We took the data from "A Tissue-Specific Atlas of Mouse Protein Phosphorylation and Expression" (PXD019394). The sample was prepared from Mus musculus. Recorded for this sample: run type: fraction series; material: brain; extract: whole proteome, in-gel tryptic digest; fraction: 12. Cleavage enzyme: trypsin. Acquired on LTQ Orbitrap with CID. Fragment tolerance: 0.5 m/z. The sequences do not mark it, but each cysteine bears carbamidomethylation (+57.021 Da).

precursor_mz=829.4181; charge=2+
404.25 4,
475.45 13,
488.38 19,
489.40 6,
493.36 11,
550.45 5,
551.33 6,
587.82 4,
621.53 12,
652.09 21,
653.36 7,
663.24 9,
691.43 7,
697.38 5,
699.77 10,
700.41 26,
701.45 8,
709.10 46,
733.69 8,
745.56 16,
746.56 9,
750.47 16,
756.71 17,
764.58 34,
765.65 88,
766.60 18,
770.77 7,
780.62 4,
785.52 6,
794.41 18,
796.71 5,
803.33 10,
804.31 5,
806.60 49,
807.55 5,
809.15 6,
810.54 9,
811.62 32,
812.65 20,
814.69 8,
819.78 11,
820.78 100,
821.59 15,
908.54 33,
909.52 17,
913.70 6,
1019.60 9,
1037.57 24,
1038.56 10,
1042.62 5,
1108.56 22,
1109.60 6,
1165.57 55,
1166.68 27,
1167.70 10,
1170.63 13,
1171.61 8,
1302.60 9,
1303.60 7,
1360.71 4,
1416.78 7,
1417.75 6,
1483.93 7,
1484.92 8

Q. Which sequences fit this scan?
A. KIGGHGAEYGAEALER (confidence 0.99)

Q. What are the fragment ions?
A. 488.38 (y4) | 745.56 (y7) | 908.54 (y8) | 1037.57 (y9) | 1108.56 (y10) | 1165.57 (y11) | 1302.60 (y12) | 652.09 (y12^2) | 1416.78 (y14) | 709.10 (y14^2) | 765.65 (y15^2) | 493.36 (b5) | 550.45 (b6) | 750.47 (b8) | 913.70 (b9) | 1170.63 (b12) | 1483.93 (b15) | 1019.60 (y9-H2O) | 475.45 (b5-H2O) | 621.53 (b7 or b13^2) | 820.78 (p-H2O^2) | 489.40 (y4+i) | 746.56 (y7+i) | 909.52 (y8+i) | 1038.56 (y9+i) | 1109.60 (y10+i) | 1166.68 (y11+i) | 1171.61 (b12+i) | 1303.60 (y12+i) | 1417.75 (y14+i) | 1484.92 (b15+i)

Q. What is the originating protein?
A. Hemoglobin subunit alpha (Hba, P01942), residues 17 to 32; it is shared, with other genes numbering 6.

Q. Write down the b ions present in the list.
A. b5, b6, b8, b9, b12 and b15.

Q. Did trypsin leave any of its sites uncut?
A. Missed sites: 1, after K1.

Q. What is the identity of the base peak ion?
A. The peak at m/z 820.78 is the ion p-H2O^2, which here means the whole peptide after loss of water.